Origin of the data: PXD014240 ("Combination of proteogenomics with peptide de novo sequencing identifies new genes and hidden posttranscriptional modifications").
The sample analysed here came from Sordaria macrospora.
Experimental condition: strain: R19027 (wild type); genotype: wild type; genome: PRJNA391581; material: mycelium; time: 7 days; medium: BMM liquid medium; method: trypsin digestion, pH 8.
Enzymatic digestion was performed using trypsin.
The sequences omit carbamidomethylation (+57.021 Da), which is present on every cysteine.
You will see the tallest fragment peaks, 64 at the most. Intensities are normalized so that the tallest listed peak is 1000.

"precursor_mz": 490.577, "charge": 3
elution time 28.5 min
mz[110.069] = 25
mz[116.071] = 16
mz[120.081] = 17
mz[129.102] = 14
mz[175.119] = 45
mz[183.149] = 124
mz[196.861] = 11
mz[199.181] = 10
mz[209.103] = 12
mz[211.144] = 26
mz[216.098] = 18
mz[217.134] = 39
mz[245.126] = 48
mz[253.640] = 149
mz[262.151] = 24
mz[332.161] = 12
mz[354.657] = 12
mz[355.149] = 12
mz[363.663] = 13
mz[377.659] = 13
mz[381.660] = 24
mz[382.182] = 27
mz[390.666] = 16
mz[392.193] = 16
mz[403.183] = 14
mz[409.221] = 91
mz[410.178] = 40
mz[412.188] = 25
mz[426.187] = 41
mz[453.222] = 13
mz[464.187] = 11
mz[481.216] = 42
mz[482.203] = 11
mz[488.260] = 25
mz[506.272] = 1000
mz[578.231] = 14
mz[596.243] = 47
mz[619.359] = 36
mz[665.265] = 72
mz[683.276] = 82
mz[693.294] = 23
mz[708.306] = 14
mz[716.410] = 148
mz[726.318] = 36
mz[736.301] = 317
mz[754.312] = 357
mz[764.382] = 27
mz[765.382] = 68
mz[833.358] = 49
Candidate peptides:
1. SNAHADSAPIPFSR	99%
Mods: none
Elemental formula: C63H96N20O21
Calculated mass: 1468.7059 Da
Organism: Sordaria macrospora
Measured neutral mass: 1468.709 Da
Order not shown by the fragments: S1-H4
Fragment matches:
mz[110.069] = 25 H immonium
mz[116.071] = 16 unknown
mz[120.081] = 17 F immonium
mz[129.102] = 14 unknown
mz[175.119] = 45 y(1)
mz[183.149] = 124 internal PI-28
mz[196.861] = 11 unknown
mz[199.181] = 10 unknown
mz[209.103] = 12 internal AH
mz[211.144] = 26 internal PI
mz[216.098] = 18 unknown
mz[217.134] = 39 unknown
mz[245.126] = 48 a(3)
mz[253.640] = 149 y(4)^2+
mz[262.151] = 24 y(2)
mz[332.161] = 12 internal PFS
mz[354.657] = 12 unknown
mz[355.149] = 12 unknown
mz[363.663] = 13 unknown
mz[377.659] = 13 b(8)^2+
mz[381.660] = 24 unknown
mz[382.182] = 27 a(4)
mz[390.666] = 16 unknown
mz[392.193] = 16 y(3)-17
mz[403.183] = 14 unknown
mz[409.221] = 91 y(3)
mz[410.178] = 40 b(4)
mz[412.188] = 25 unknown
mz[426.187] = 41 b(9)^2+
mz[453.222] = 13 a(5)
mz[464.187] = 11 b(5)-17
mz[481.216] = 42 b(5)
mz[482.203] = 11 unknown
mz[488.260] = 25 y(4)-18
mz[506.272] = 1000 y(4)
mz[578.231] = 14 b(6)-18
mz[596.243] = 47 b(6)
mz[619.359] = 36 y(5)
mz[665.265] = 72 b(7)-18
mz[683.276] = 82 b(7)
mz[693.294] = 23 unknown
mz[708.306] = 14 unknown
mz[716.410] = 148 y(6)
mz[726.318] = 36 a(8)
mz[736.301] = 317 b(8)-18
mz[754.312] = 357 b(8)
mz[764.382] = 27 unknown
mz[765.382] = 68 unknown
mz[833.358] = 49 b(9)-18